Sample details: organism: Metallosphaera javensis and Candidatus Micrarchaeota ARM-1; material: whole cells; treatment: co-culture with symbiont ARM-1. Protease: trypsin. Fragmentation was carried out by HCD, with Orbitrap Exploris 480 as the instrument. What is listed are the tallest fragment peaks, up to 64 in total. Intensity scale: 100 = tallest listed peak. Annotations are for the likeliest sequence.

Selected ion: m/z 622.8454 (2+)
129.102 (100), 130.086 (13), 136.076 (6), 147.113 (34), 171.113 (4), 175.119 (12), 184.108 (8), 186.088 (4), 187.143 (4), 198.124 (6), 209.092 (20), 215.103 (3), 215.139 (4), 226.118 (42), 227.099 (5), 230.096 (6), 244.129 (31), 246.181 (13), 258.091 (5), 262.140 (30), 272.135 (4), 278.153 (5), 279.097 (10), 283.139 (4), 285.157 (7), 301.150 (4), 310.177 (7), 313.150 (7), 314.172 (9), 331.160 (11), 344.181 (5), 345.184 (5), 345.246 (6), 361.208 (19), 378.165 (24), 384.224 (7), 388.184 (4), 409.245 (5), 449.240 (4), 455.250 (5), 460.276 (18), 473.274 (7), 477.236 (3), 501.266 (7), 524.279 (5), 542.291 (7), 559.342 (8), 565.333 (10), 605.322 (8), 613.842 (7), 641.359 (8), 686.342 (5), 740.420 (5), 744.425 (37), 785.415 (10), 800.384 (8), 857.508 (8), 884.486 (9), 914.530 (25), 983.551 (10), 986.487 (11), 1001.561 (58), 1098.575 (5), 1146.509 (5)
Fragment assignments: [(147.113, "y1 +K"), (262.140, "y2 +D"), (361.208, "y3 +V"), (460.276, "y4 +V"), (559.342, "y5 +V"), (744.425, "y7 +GQ"), (857.508, "y8 +I"), (914.530, "y9 +G"), (1001.561, "y10 +S"), (565.333, "y11++ +K"), (244.129, "b2 +DK"), (331.160, "b3 +S"), (388.184, "b4 +G"), (501.266, "b5 +I"), (686.342, "b7 +GQ"), (785.415, "b8 +V"), (884.486, "b9 +V"), (983.551, "b10 +V"), (1098.575, "b11 +D"), (129.102, "y1-H2O"), (130.086, "y1-NH3"), (344.181, "y3-NH3"), (226.118, "b2-H2O"), (313.150, "b3-H2O"), (473.274, "a5"), (613.842, "parent-H2O++"), (171.113, "int GI"), (186.088, "int GQ"), (215.103, "int VD"), (285.157, "int GQV"), (314.172, "int VVD"), (384.224, "int GQVV")]
Sequences that fit:
1) DKSGIGQVVVDK (99%)
Calculated mass: 1243.6772 Da
Precursor mass error: -0.8 ppm
Explained intensity: 71%